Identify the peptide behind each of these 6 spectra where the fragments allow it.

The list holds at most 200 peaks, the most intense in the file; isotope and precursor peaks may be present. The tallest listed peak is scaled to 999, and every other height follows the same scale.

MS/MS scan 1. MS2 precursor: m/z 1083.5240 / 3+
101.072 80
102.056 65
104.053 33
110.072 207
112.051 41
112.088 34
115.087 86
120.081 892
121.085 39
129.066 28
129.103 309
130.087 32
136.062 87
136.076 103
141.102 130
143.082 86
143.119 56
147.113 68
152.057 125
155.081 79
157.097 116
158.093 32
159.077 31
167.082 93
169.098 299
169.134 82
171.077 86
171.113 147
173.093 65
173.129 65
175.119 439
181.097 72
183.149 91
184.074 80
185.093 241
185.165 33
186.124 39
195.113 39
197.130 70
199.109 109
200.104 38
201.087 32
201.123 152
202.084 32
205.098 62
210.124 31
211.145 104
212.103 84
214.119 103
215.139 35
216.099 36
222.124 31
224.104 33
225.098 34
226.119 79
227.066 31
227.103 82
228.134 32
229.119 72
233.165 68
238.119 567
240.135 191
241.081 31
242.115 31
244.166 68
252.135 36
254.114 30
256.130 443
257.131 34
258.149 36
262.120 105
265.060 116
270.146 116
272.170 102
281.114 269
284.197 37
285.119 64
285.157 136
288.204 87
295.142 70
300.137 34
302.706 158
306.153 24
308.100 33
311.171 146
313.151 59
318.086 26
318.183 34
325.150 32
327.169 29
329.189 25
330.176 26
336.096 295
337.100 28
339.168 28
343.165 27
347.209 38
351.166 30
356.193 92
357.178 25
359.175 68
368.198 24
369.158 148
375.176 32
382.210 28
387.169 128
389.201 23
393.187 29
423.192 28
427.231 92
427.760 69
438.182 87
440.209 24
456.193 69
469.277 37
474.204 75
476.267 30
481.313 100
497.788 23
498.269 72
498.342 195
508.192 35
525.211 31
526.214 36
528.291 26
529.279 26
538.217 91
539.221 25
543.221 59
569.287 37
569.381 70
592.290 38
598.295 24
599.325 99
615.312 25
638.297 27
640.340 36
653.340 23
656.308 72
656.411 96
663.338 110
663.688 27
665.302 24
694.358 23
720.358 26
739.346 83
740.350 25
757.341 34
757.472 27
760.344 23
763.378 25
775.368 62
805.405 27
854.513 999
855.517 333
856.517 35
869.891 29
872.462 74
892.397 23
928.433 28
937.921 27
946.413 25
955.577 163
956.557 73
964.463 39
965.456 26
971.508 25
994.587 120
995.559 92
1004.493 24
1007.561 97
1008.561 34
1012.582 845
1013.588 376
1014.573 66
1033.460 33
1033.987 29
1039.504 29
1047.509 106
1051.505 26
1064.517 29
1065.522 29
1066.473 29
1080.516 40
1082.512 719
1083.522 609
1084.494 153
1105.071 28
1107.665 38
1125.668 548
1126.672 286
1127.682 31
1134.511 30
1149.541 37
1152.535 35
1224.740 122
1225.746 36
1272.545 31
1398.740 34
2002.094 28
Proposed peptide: SPAMSSLTPAHS[Phospho]PGSFSNSTVIGTPTSAPILR - more likely than not; else SPAMSSLTPAHSPGSFS[Phospho]NSTVIGTPTSAPILR - less likely; else SPAMSSLTPAHSPGSFSNS[Phospho]TVIGTPTSAPILR - less likely; else SPAMSSLTPAHSPGS[Phospho]FSNSTVIGTPTSAPILR - less likely
Source protein: GATA-type transcription factor sre (sre, Q1K8E7); Protein's organism: Neurospora crassa
Explained peaks (top candidate): imm. M at 104.053, imm. H at 110.072, imm. R-NH3 at 112.088, imm. F at 120.081, imm. F isotope at 121.085, int. PA-CO at 141.102, int. IG-CO at 143.119, int. PG at 155.081, a2 at 157.097, y1-NH3 at 158.093, int. GT at 159.077, b2-H2O at 167.082, int. PA at 169.098, int. IG at 171.113, int. SL-CO at 173.129, y1 at 175.119, int. TP-H2O at 181.097, int. PI-CO at 183.149, int. SN-H2O at 184.074, b2 at 185.093, int. LT-H2O at 197.130, int. TP at 199.109, int. SL at 201.123, int. SN at 202.084, int. PI at 211.145, int. LT at 215.139, int. PGS-H2O at 224.104, a3 at 228.134, b3-H2O at 238.119, int. PGS at 242.115, int. TPA-H2O at 252.135, b3 at 256.130, b3 isotope at 257.131, int. S[Phospho]P at 265.060, int. TPA at 270.146, y2 at 288.204, int. PAM at 300.137, int. GTPT at 357.178, a4 at 359.175, b4-H2O at 369.158, b4 at 387.169, y8++ at 427.760, b5-H2O at 456.193, y9-H2O++ at 469.277, b5 at 474.204, y4-NH3 at 481.313, y10-H2O++ at 497.788, y4 at 498.342, b6-H2O at 543.221, y5 at 569.381, b7-H2O at 656.308, y6 at 656.411, b8 at 775.368, y8 at 854.513, y8 isotope at 855.517, y8 2nd isotope at 856.517, y10-NH3 at 995.559, y10 at 1012.582, y10 isotope at 1013.588, b11 at 1080.516, y11-H2O at 1107.665, y11 at 1125.668, y11 isotope at 1126.672, y11 2nd isotope at 1127.682, b12-H3PO4 at 1149.541, y12 at 1224.740, y12 isotope at 1225.746

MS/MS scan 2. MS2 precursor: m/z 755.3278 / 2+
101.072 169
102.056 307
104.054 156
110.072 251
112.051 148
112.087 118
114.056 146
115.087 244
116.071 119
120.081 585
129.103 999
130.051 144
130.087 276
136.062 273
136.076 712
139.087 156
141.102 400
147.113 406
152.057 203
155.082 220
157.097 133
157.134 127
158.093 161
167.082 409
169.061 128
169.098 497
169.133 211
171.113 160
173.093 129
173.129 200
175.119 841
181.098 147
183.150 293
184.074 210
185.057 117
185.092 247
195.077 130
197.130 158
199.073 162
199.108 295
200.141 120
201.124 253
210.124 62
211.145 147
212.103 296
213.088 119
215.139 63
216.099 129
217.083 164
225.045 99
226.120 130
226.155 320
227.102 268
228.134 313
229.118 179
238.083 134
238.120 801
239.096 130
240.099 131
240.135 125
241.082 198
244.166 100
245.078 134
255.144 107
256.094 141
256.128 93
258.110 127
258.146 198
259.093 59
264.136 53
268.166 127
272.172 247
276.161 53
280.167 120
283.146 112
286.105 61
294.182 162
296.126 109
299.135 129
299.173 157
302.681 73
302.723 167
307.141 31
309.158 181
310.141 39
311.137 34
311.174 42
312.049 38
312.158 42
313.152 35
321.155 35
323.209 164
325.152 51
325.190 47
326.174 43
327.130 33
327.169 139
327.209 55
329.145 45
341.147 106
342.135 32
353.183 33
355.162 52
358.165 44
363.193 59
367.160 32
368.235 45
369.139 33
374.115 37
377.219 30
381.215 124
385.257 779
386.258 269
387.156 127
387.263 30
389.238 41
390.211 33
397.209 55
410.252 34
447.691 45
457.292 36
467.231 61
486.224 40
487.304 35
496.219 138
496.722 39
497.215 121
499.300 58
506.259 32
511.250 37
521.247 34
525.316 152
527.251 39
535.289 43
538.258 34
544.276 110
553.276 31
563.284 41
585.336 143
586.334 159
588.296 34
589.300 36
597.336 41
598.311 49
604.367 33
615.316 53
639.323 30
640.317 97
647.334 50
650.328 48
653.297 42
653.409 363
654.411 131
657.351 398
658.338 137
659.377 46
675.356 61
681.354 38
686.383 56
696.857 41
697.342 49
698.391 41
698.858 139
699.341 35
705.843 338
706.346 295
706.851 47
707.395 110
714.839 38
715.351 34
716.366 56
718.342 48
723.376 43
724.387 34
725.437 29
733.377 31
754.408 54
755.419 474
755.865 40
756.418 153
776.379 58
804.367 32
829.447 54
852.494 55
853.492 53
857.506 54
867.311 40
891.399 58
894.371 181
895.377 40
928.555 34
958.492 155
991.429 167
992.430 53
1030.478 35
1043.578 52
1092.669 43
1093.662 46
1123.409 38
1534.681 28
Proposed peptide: SES[Phospho]PAELTAYSFK - highly likely
Cleavages seen: 9 of 12; Source protein: Epoxide hydrolase (NCU00350, Q7RZL5); Protein's organism: Neurospora crassa
Explained peaks: imm. E at 102.056, imm. F at 120.081, y1-H2O at 129.103, y1-NH3 at 130.087, imm. Y at 136.076, y1 at 147.113, b2-H2O at 199.073, b2 at 217.083, b3-H3PO4 at 286.105, y2 at 294.182, y3 at 381.215, y9-H2O++ at 506.259, y4-NH3 at 527.251, y4 at 544.276, y11-H3PO4++ at 598.311, y5 at 615.316, y6-NH3 at 699.341, y6 at 716.366, y7 at 829.447, y8 at 958.492

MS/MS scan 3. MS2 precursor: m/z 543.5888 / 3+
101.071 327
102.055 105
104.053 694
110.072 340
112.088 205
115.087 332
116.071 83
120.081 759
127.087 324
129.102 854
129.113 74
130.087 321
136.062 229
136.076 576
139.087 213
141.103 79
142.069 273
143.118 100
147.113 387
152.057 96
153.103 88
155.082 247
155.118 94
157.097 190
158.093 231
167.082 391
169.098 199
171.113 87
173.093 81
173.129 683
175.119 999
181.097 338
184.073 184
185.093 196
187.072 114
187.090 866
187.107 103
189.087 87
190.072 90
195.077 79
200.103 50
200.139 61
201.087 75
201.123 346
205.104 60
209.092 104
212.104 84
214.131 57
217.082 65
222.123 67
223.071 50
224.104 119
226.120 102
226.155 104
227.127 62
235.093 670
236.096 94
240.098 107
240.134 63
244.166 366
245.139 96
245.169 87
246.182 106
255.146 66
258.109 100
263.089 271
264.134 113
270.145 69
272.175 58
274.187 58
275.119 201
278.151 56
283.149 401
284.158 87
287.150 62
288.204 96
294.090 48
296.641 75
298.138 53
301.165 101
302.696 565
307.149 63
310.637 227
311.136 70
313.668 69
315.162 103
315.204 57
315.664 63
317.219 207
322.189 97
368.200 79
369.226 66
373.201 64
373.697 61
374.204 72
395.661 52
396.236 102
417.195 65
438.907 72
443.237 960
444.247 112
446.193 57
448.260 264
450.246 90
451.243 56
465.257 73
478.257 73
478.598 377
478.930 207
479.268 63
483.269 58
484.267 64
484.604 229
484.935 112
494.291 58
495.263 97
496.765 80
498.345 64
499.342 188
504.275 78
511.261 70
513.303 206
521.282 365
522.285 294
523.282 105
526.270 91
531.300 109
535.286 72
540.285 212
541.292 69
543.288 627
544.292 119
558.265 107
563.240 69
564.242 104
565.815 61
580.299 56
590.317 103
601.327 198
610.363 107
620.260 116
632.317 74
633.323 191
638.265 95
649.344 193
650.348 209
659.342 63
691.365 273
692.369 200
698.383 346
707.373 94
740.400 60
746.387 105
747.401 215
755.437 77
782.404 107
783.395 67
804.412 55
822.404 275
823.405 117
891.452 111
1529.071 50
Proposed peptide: TVS[Phospho]ITSTTTVDPNGR - less likely; else TVSITSTTT[Phospho]VDPNGR - less likely; else TVSITST[Phospho]TTVDPNGR - less likely; else TVSITSTT[Phospho]TVDPNGR - less likely
Explained peaks (top candidate): imm. R-NH3 at 112.088, imm. R at 129.113, y1-NH3 at 158.093, a2 at 173.129, y1 at 175.119, b2 at 201.123, y2-H2O at 214.131, y4++ at 222.123, b3-H3PO4 at 270.145, y4 at 443.237, b5-H3PO4 at 484.267, y5 at 558.265, b5-H2O at 564.242

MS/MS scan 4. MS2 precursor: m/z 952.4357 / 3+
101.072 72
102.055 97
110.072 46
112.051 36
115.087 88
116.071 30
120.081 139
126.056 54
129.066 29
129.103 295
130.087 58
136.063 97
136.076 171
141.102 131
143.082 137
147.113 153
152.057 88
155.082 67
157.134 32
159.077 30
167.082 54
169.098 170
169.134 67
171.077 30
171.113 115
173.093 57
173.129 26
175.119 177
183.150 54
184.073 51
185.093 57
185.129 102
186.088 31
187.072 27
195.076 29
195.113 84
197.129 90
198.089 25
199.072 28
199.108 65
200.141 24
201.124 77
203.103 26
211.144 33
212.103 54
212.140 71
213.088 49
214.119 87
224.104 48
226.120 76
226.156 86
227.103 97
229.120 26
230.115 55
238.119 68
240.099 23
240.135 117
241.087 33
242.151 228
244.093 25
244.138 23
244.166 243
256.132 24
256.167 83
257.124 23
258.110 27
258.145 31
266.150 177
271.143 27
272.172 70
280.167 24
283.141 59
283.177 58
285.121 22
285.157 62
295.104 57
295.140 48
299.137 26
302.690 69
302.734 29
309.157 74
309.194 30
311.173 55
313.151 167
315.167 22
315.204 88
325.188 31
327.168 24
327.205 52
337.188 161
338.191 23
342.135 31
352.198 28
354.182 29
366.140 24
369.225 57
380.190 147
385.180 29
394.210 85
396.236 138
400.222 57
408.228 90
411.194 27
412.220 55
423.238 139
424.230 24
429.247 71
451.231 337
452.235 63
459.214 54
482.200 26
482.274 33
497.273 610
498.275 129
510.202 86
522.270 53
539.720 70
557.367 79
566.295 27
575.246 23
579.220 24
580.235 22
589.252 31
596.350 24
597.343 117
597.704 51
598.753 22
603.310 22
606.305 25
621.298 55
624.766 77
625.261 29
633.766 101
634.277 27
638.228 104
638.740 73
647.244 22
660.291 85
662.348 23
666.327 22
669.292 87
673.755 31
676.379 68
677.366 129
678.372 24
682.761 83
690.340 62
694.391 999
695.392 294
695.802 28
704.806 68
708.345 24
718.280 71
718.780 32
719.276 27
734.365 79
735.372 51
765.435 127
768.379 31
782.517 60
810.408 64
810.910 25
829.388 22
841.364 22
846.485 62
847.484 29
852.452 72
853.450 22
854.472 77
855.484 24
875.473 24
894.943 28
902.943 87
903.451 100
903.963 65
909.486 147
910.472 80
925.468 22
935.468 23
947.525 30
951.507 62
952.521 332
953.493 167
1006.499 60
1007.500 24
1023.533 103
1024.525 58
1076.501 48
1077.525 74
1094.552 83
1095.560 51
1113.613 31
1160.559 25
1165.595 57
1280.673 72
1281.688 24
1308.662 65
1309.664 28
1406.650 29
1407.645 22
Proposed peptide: ATS[Phospho]AVSGTS[Phospho]GNTVAAAIAAANGSAPPANAPK - less likely; else ATS[Phospho]AVSGTSGNT[Phospho]VAAAIAAANGSAPPANAPK - less likely; else ATS[Phospho]AVS[Phospho]GTSGNTVAAAIAAANGSAPPANAPK - less likely; else ATS[Phospho]AVSGT[Phospho]SGNTVAAAIAAANGSAPPANAPK - less likely
Explained peaks (top candidate): y1-H2O at 129.103, y1-NH3 at 130.087, y1 at 147.113, b2-H2O at 155.082, b2 at 173.093, int. AAA at 214.119, y2-H2O at 226.156, int. SAP-H2O at 238.119, int. AVS-H2O at 240.135, int. VAA at 242.151, y2 at 244.166, int. SAP at 256.132, int. AAI at 256.167, int. AAN at 257.124, int. AVS at 258.145, int. APP at 266.150, int. PAN at 283.141, b4-H3PO4 at 313.151, int. NTV at 315.167, y3 at 315.204, int. AAAI at 327.205, int. APPA at 337.188, int. APPA isotope at 338.191, b5-H3PO4 at 412.220, y4 at 429.247, int. PPANA at 451.231, int. PPANA isotope at 452.235, a5 at 482.200, b5 at 510.202, b6-H2O at 579.220, y6 at 597.343, y7-NH3 at 677.366, y7-NH3 isotope at 678.372, y7 at 694.391, y7 isotope at 695.392, y8 at 765.435, y9 at 852.452, y9 isotope at 853.450, y10 at 909.486, y11-NH3 at 1006.499, y11-NH3 isotope at 1007.500, y11 at 1023.533, y12-NH3 at 1077.525, y12 at 1094.552, y12 isotope at 1095.560, y13 at 1165.595

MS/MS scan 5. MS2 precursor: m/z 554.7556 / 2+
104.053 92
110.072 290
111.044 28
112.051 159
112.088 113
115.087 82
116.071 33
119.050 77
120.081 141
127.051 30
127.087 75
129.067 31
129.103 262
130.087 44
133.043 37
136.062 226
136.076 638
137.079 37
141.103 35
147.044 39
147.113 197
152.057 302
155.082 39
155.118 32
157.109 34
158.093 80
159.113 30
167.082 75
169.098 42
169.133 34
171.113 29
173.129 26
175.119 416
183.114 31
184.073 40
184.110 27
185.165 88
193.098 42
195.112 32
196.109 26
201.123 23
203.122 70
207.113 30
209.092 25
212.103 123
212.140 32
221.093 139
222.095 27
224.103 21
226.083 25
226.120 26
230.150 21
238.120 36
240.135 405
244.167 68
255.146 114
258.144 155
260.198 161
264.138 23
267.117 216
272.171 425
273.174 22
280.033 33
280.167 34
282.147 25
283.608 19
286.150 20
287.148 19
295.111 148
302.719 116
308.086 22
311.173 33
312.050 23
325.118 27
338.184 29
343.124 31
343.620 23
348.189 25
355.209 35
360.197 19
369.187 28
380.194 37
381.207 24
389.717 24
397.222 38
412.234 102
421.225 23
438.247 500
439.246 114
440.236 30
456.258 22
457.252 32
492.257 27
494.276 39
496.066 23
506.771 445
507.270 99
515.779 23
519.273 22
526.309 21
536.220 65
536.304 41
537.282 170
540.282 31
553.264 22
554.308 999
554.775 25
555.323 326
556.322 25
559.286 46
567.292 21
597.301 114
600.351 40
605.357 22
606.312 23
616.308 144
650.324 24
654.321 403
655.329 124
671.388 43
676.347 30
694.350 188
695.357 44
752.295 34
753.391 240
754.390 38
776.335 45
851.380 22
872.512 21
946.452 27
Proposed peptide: GSIVSEPS[Phospho]PR - highly likely
Cleavages seen: 5 of 9; Source protein: UPD-GlcNAc transporter (NCU02980, Q1K947); Protein's organism: Neurospora crassa
Explained peaks: imm. R-NH3 at 112.088, b2-H2O at 127.051, y1-H2O at 157.109, y1-NH3 at 158.093, y1 at 175.119, a3 at 230.150, b3-H2O at 240.135, y2-NH3 at 255.146, b3 at 258.144, y2 at 272.171, y2 isotope at 273.174, y4-H3PO4 at 438.247, y4-H3PO4 isotope at 439.246, y4 at 536.220, y5-H3PO4 at 567.292, y6-H3PO4 at 654.321, y6-H3PO4 isotope at 655.329, y6 at 752.295, y7-H3PO4 at 753.391, y7-H3PO4 isotope at 754.390

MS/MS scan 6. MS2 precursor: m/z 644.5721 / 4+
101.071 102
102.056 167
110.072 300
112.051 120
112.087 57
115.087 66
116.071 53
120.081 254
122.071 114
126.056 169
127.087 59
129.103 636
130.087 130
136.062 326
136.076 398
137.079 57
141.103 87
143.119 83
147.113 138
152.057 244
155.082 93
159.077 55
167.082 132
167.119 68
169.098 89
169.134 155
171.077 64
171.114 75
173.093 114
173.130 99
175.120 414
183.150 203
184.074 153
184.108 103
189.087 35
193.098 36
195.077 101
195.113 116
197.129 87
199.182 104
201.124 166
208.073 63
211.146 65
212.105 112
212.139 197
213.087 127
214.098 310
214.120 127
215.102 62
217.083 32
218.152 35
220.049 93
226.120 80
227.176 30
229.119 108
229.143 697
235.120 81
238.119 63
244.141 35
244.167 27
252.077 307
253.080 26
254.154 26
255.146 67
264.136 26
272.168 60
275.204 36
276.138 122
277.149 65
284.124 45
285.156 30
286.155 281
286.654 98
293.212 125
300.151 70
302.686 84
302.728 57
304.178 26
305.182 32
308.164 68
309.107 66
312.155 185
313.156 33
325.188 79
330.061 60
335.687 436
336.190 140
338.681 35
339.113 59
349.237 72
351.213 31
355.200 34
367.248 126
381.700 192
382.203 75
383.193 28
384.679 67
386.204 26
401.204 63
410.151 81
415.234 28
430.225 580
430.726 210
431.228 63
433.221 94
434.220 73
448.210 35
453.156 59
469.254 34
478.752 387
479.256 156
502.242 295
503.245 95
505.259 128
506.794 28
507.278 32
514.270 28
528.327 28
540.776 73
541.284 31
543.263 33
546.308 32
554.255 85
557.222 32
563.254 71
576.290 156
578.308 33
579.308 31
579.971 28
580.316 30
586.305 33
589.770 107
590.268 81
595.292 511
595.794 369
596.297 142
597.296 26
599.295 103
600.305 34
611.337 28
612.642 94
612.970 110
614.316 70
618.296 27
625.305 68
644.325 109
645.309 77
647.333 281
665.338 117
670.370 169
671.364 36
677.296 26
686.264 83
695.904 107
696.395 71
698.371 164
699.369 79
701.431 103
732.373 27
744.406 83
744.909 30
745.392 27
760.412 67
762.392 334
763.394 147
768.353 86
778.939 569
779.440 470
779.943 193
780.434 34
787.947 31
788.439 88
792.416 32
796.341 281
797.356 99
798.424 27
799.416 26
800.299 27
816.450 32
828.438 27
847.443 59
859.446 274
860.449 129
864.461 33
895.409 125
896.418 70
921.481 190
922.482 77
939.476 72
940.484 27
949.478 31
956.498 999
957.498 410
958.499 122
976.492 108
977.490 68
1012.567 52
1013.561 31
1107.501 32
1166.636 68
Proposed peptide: RFES[Phospho]PVVETAVNPLPPPSANAFR - almost certain
Cleavages seen: 12 of 22; Source protein: Uncharacterized protein (NCU07238, Q7RWA8); Protein's organism: Neurospora crassa
Explained peaks: imm. E at 102.056, imm. R-NH3 at 112.087, imm. F at 120.081, y1 at 175.120, int. AVN at 285.156, b5-H3PO4++ at 300.151, b2 at 304.178, int. NPL at 325.188, y7++ at 381.700, y7++ isotope at 382.203, int. TAVN at 386.204, int. VETA at 401.204, y8++ at 430.225, y8++ isotope at 430.726, y8++ 2nd isotope at 431.228, b3 at 433.221, b7++ at 448.210, y9++ at 478.752, y9++ isotope at 479.256, b4-H3PO4 at 502.242, b4-H3PO4 isotope at 503.245, b9-H3PO4++ at 514.270, b9++ at 563.254, y5 at 578.308, b10-H2O++ at 589.770, b10-H2O++ isotope at 590.268, b5-H3PO4 at 599.295, y6-H2O at 647.333, y6 at 665.338, b6-H3PO4 at 698.371, b6-H3PO4 isotope at 699.369, y7 at 762.392, y7 isotope at 763.394, b6 at 796.341, y8 at 859.446, y8 isotope at 860.449, b7 at 895.409, b7 isotope at 896.418, y9-NH3 at 939.476, y9-NH3 isotope at 940.484, y9 at 956.498, y9 isotope at 957.498, y9 2nd isotope at 958.499, b9-H2O at 1107.501, y11 at 1166.636

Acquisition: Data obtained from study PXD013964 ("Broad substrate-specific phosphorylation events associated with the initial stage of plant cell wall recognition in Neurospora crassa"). Organism: Neurospora crassa. Digest: trypsin. The instrument was Q Exactive.